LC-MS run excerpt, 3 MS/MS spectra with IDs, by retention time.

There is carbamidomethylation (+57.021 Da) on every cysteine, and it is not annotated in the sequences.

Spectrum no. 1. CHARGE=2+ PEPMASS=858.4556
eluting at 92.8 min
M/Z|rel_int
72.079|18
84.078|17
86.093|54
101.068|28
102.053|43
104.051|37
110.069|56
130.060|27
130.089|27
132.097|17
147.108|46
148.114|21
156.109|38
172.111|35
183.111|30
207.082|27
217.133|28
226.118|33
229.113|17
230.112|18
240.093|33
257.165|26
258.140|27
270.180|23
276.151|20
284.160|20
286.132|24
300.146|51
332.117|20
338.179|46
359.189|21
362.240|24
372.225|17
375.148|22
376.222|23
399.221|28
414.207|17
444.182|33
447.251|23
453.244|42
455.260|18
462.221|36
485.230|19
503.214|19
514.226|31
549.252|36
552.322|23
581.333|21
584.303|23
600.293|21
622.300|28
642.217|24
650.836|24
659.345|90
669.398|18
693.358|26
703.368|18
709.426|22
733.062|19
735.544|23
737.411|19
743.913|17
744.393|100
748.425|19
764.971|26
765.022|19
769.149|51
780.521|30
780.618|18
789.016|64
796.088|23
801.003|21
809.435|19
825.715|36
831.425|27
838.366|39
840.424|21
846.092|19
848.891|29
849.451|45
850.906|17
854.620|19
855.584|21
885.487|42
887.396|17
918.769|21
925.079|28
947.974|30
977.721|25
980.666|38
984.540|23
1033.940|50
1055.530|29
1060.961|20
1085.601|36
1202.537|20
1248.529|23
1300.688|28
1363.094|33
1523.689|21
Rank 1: VEGLMTTVHSITATQK
Reliability: almost certain, 99%
Alternative assignments: none
Elemental formula: C73H126N20O25S | Share of listed intensity explained: 23% | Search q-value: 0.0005 | Neutral mass: 1714.897 Da
Fragment ions: y3 = 376.22, y4 = 447.25, y7 = 748.43, y8 = 885.49, y9 = 984.54, y10 = 1085.60, y12^2+ = 659.35, y14^2+ = 744.39, b4 = 399.22, b8 = 831.43, b10 = 1055.53, y3-17 = 359.19, y12-17^2+ = 650.84, a3 = 258.14, precursor-18^2+ = 849.45, immonium V = 72.08, immonium M = 104.05, immonium H = 110.07

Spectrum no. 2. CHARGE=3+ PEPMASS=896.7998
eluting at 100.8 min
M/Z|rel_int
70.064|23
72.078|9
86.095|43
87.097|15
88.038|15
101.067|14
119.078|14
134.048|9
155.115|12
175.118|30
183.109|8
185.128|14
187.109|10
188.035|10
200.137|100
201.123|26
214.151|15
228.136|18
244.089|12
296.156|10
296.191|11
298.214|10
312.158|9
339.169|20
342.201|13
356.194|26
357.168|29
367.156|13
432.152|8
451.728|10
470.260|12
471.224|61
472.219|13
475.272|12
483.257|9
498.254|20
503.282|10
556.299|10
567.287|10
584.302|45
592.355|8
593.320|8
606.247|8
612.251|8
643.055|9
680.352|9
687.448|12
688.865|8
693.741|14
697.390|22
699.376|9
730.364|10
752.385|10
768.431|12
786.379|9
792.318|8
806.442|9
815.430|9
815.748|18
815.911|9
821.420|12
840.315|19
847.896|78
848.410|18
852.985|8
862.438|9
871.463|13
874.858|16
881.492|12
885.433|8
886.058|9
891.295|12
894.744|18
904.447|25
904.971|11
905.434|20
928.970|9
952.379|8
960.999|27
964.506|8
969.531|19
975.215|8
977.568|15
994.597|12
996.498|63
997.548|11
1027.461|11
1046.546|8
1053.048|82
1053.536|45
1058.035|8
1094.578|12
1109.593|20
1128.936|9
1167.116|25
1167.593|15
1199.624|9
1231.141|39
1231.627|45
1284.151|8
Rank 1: NLQDIIAILGM(+15.99)DELSEDDKLTVAR
Reliability: almost certain, 99%
Alternative assignments: none
Elemental formula: C114H194N30O42S | Share of listed intensity explained: 52% | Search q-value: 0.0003 | Neutral mass: 2687.378 Da
Fragment ions: y1 = 175.12, y6 = 687.45, y9 = 1046.55, y10^2+ = 567.29, y15^2+ = 847.90, y16^2+ = 904.45, y17^2+ = 961.00, y18^2+ = 996.50, y19^2+ = 1053.05, y20^2+ = 1109.59, y21^2+ = 1167.12, y22^2+ = 1231.14, b2 = 228.14, b3 = 356.19, b4 = 471.22, b5 = 584.30, b6 = 697.39, b7 = 768.43, b8 = 881.49, b9 = 994.60, y18-64^2+ = 964.51, b3-17 = 339.17, b6-17 = 680.35, b9-17 = 977.57, a2 = 200.14, int. IA = 185.13, int. LS = 201.12, int. IIA = 298.21, int. DII = 342.20, int. LQDI = 470.26, immonium V = 72.08, immonium L/I = 86.10, immonium D = 88.04

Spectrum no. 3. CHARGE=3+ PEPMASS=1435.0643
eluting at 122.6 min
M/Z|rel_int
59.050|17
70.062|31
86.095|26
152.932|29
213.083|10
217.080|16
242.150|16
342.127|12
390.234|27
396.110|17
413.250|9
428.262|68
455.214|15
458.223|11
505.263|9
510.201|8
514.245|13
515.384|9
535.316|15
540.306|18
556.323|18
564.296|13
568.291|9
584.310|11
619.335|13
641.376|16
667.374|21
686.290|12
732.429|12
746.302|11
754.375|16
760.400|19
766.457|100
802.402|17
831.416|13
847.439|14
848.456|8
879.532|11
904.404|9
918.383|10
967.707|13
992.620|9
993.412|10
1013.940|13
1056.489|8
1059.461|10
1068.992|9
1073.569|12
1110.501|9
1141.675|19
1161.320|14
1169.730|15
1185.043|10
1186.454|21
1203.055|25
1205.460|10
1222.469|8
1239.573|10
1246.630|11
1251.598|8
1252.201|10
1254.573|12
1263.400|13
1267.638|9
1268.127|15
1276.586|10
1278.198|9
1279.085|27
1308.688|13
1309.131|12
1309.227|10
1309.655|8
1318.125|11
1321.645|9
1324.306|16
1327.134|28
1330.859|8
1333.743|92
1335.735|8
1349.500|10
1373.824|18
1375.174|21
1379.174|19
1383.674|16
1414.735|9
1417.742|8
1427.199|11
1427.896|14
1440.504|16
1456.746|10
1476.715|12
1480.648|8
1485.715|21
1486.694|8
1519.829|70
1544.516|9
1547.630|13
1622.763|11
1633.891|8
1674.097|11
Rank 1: LYIQTLDPADEDKFDFDILDTTTIWPEDLIPLQPVGR
Reliability: highly likely, 90%
Alternative assignments: none
Elemental formula: C198H300N44O63 | Share of listed intensity explained: 41% | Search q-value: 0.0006 | Neutral mass: 4302.171 Da
Fragment ions: y4 = 428.26, y5 = 556.32, y7 = 766.46, y8 = 879.53, y9 = 992.62, y12 = 1333.74, y12^2+ = 667.37, y13 = 1519.83, b3 = 390.23, b5 = 619.34, b6 = 732.43, b7 = 847.44, b25^2+ = 1485.72, y19-18^2+ = 1073.57, y25-17^2+ = 1456.75, b22-18^2+ = 1276.59, b23-18^2+ = 1327.13, b24-18^2+ = 1383.67, b25-18^2+ = 1476.72, int. PED = 342.13, int. PEDL = 455.21, int. QTLD = 458.22, immonium P = 70.06, immonium L/I = 86.10

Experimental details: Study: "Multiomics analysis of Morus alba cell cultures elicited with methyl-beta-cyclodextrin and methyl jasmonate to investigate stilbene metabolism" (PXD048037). Sample source (organism): Morus alba. Recorded for this sample: material: suspension culture cells; extract: total protein, phenol extraction, tryptic digest; treatment: control (unelicited); time: 72 h. Digested with trypsin. How were the spectra acquired? On 6550 iFunnel Q-TOF LC/MS, using CID.